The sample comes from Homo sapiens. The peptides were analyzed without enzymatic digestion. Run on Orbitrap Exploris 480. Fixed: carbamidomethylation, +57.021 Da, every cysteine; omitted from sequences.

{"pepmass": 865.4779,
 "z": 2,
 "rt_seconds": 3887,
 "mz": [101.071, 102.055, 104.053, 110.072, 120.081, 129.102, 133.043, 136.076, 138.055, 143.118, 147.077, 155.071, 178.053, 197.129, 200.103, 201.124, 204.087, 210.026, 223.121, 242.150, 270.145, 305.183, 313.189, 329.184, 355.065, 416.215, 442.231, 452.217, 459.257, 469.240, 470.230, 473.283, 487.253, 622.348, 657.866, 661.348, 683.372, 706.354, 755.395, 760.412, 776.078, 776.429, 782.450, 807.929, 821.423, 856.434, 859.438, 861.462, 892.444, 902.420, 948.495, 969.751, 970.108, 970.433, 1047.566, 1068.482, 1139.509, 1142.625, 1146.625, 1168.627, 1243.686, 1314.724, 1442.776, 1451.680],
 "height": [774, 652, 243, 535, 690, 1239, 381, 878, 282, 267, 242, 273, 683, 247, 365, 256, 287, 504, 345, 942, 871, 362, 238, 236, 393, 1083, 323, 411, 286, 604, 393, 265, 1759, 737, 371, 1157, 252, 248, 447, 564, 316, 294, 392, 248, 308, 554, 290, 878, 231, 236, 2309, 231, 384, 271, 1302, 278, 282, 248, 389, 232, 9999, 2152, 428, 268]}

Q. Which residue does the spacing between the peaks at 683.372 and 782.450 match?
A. gap=99.078; residue=valine (V); residue mass=99.068

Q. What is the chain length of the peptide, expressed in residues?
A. Residues: 17.

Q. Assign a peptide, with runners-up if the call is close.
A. SSLQAPVVSTVGMQRLG
Est. probability: 90%

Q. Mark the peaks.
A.
mz,ion
1243.686,y12+
948.495,y9+
1314.724,y13+
487.253,b5+
1047.566,y10+
661.348,y6+
416.215,b4+
242.150,internal LQ
861.462,y8+
270.145,b3-H2O+
101.071,immonium Q
622.348,y12++
469.240,b5-H2O+
760.412,y7+
1442.776,y14+
470.230,b5-NH3+
782.450,b8+
1146.625,y11+
657.866,y13++
200.103,internal QA
459.257,a5+
473.283,y4+
201.124,internal SL
683.372,b7+
197.129,internal PV
104.053,immonium M
147.077,a2+
313.189,internal LQA
329.184,internal SLQ

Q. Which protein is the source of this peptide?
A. Keratin, type I cytoskeletal 20 (KRT20, P35900), residues 14 to 30.